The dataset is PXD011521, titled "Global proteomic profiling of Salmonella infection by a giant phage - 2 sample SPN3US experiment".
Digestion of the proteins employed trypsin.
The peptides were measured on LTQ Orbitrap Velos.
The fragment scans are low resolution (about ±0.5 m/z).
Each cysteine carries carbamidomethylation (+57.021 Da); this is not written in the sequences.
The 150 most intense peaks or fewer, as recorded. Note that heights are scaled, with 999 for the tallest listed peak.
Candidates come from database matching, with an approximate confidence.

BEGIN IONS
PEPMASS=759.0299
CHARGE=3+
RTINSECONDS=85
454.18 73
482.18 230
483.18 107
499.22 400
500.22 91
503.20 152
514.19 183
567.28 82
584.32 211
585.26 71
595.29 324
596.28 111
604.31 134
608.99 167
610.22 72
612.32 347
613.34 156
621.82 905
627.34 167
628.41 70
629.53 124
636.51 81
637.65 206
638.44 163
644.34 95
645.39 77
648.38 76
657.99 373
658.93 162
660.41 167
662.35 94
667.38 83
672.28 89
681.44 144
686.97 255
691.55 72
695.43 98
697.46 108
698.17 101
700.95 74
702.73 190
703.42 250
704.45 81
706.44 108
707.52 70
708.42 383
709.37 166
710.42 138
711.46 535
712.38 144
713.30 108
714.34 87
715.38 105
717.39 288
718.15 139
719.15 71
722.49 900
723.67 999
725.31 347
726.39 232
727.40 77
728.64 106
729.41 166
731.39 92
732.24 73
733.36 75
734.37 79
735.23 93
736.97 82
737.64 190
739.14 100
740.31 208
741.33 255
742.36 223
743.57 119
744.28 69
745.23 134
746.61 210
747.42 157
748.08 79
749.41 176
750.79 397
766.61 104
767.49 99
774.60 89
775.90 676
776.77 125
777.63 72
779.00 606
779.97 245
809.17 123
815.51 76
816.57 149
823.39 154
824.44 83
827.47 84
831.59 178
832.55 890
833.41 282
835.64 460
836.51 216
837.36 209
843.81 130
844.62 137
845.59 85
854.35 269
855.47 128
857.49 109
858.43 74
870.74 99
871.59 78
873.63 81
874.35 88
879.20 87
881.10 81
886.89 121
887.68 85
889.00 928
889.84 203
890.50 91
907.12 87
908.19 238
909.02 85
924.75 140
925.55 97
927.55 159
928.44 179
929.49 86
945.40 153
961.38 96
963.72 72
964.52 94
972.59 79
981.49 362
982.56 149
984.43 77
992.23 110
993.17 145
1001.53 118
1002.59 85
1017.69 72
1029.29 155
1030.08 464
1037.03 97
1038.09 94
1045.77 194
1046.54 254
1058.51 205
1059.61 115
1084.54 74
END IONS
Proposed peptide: ALENALLEFPGCAM(+31.99)VISHDR
Confidence in the match: likely
Ions assigned: 514.19 [y4], 627.34 [y5], 711.46 [y12 2+], 775.90 [y13 2+], 832.55 [y14 2+], 889.00 [y15 2+], 981.49 [y17 2+], 499.22 [b5], 612.32 [b6], 725.31 [b7], 854.35 [b8], 1001.53 [b9], 500.22 [b5 isotope], 613.34 [b6 isotope], 628.41 [y5 isotope], 855.47 [b8 isotope], 1002.59 [b9 isotope]